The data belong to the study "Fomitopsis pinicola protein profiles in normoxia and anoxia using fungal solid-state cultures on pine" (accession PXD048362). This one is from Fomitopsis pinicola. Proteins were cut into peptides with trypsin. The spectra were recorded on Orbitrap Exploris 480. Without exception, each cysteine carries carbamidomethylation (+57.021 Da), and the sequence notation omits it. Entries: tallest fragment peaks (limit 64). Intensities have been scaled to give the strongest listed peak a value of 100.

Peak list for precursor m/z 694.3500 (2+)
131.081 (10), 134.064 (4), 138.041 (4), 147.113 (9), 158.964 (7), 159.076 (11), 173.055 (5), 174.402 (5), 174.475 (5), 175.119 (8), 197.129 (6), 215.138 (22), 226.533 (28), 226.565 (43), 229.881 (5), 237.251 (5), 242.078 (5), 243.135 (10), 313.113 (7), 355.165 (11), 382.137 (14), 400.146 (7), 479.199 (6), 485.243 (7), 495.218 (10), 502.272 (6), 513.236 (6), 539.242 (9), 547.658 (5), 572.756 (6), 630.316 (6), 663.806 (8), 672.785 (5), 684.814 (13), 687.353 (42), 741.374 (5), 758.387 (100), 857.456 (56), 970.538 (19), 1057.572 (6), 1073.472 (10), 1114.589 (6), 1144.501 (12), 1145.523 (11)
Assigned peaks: 175.119 y1+, 502.272 y4+, 687.353 y6+, 758.387 y7+, 857.456 y8+, 970.538 y9+, 1057.572 y10+, 1114.589 y11+, 159.076 b2+, 485.243 y4-NH3+, 313.113 b4-H2O+, 400.146 b5-H2O+, 131.081 a2+, 173.055 internal DG
Best match: SADGSLVAGQNNVR, probability 99%
Modified residues: none
Molecular formula: C55H94N20O22
Theoretical neutral mass: 1386.6852 Da
Error: +0.2 ppm
Explained intensity: 50%
Bonds covered: 9 of 13
Protein match: Beta-mannosidase B (FOMPIDRAFT_49536, S8EJV5)
Measured neutral mass: 1386.685 Da
Residues the ladder does not order: S1-A2, G9-Q10, N11-V13